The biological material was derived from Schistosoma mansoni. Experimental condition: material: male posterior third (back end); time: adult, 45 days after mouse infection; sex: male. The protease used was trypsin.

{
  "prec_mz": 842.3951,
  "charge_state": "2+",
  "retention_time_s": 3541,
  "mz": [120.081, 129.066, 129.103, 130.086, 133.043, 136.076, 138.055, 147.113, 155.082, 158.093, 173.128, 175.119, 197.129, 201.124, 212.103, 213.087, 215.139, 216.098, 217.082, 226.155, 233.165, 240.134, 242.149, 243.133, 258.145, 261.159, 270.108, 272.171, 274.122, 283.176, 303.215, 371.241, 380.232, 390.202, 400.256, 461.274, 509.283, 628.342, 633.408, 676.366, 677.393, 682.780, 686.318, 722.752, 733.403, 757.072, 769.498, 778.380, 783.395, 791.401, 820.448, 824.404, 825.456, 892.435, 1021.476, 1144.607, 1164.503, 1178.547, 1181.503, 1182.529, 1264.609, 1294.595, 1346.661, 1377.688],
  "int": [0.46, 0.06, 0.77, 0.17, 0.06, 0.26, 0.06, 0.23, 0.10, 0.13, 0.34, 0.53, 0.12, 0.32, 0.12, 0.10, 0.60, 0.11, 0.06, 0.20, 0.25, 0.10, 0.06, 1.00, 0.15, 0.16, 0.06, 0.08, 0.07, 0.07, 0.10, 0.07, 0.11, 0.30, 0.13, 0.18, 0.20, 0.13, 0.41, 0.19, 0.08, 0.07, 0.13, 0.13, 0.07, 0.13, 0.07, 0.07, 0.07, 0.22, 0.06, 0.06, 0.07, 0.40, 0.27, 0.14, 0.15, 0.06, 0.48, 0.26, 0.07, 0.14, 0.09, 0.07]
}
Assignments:
147.113,y1 +K
461.274,y4 +GKE
676.366,y6 +TN
791.401,y7 +D
892.435,y8 +T
1021.476,y9 +E
1181.503,y10 +C[Carbamidomethyl]
1294.595,y11 +L
243.133,b2 +LE
390.202,b3 +F
129.103,y1-H2O
130.086,y1-NH3
258.145,y2-H2O
1164.503,y10-NH3
215.139,a2
216.098,int(TN)
217.082,int(TD)
233.165,int(FL-CO)
261.159,int(FL)
274.122,int(LC[Carbamidomethyl])
120.081,immonium F
133.043,immonium C(cam)
Peptide: LEFLC[Carbamidomethyl]ETDTNGKEK (0.99)
Monoisotopic mass: 1682.7822 Da; Mass error: -3.9 ppm; Stretches of unproven order: L1-E2, T9-N10, G11-E13